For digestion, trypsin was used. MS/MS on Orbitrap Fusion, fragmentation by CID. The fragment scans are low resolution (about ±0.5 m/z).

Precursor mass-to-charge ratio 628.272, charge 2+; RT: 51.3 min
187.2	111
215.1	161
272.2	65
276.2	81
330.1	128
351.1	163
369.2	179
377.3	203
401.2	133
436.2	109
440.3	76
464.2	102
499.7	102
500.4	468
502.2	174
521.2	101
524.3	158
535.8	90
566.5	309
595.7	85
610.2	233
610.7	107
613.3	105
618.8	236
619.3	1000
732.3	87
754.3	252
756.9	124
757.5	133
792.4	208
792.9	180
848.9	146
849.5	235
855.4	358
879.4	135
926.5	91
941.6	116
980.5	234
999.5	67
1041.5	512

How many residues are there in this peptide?
It contains 11 residues.

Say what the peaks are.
[(377.3, "y3 +SDR"), (524.3, "y4 +F"), (754.3, "y6 +ET"), (855.4, "y7 +T"), (926.5, "y8 +A"), (1041.5, "y9 +D"), (521.2, "y9++"), (215.1, "b2 +DV"), (330.1, "b3 +D"), (401.2, "b4 +A"), (502.2, "b5 +T"), (732.3, "b7 +ET"), (879.4, "b8 +F"), (440.3, "b8++"), (272.2, "y2-H2O"), (613.3, "b6-H2O"), (187.2, "a2"), (619.3, "parent-H2O++")]

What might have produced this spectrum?
DVDATETFSDR - confident, 99%

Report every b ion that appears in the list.
b2, b3, b4, b5, b7 and b8.